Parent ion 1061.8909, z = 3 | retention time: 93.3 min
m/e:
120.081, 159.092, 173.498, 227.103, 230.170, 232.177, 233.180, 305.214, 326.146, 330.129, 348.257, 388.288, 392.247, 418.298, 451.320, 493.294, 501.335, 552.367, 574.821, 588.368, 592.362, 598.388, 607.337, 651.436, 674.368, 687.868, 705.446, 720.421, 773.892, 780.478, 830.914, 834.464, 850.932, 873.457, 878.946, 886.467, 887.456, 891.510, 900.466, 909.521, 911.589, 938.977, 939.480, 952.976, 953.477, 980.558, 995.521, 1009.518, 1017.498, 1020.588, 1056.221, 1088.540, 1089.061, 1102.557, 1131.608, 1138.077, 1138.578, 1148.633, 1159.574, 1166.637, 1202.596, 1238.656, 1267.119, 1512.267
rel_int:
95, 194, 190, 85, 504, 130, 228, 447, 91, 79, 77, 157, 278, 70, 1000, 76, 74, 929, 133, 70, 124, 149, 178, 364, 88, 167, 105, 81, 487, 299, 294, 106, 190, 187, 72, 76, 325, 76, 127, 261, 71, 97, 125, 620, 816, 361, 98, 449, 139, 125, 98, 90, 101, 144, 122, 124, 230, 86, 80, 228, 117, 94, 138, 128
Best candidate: [TMTpro]-SSQLNSARPEGDNIMIWAEEVTK[TMTpro] (99%)
Formula: C125[13C]14H225N33[15N]4O45S; Calculated mass: 3182.6527 Da; Error: -0.6 ppm; From protein: Endophilin-B1 (Sh3glb1, A6HW96); Residues: 130-152; Measured neutral mass: 3182.651 Da; Order not fixed by the main ion series: S2-Q3, S6-R8, P9-E10, G11-D12
Fragment assignments: 159.092 = imm(W) | 227.103 = PE internal | 305.214 = cleaved tag | 330.129 = AEE internal | 392.247 = b(1) | 451.320 = y(1) | 552.367 = y(2) | 574.821 = b(8)²⁺ | 607.337 = b(3) | 651.436 = y(3) | 687.868 = b(10)²⁺ | 720.421 = b(4) | 773.892 = b(12)²⁺ | 780.478 = y(4) | 830.914 = b(13)²⁺ | 834.464 = b(5) | 878.946 = b(14)-NH3²⁺ | 887.456 = b(14)²⁺ | 891.510 = y(5)-H2O | 909.521 = y(5) | 952.976 = b(15)²⁺ | 953.477 = b(15)²⁺+i | 980.558 = y(6) | 1009.518 = b(16)²⁺ | 1056.221 = precursor-NH3³⁺ | 1102.557 = b(17)²⁺ | 1131.608 = b(8)-NH3 | 1138.077 = b(18)²⁺ | 1138.578 = b(18)²⁺+i | 1148.633 = b(8) | 1166.637 = y(7) | 1202.596 = b(19)²⁺ | 1267.119 = b(20)²⁺

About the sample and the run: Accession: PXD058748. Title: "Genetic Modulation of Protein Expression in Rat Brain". Organism: Rattus norvegicus. Sample details: material: whole brain. Protease used: trypsin. Mass spectrometer Orbitrap Fusion, fragmentation HCD.